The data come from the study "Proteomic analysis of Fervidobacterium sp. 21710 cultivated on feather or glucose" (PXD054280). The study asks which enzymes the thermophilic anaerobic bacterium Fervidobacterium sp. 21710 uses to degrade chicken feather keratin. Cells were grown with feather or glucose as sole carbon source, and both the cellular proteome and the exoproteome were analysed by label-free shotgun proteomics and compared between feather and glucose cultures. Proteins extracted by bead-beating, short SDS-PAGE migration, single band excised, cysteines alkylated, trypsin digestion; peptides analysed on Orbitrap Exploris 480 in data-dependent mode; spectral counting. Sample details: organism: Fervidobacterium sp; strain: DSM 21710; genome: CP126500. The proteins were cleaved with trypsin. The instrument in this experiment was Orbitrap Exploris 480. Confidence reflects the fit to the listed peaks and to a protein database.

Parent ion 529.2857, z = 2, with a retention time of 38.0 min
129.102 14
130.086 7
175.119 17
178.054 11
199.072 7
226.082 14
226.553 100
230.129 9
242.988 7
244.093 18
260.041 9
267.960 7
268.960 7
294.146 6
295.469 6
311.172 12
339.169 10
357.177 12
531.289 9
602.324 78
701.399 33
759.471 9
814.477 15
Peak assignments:
ion	m/z
y1	175.119
b2-H2O	226.082
b2	244.093
b3-H2O	339.169
b3	357.177
y4	531.289
y5	602.324
y6	701.399
y7	814.477
Hits: {"ENLVAQVER": "99%"}
Mods: none | Calculated monoisotopic mass: 1056.5564 Da | Error: +0.4 ppm | Share of listed intensity explained: 49% | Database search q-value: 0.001 | Precursor neutral mass: 1056.557 Da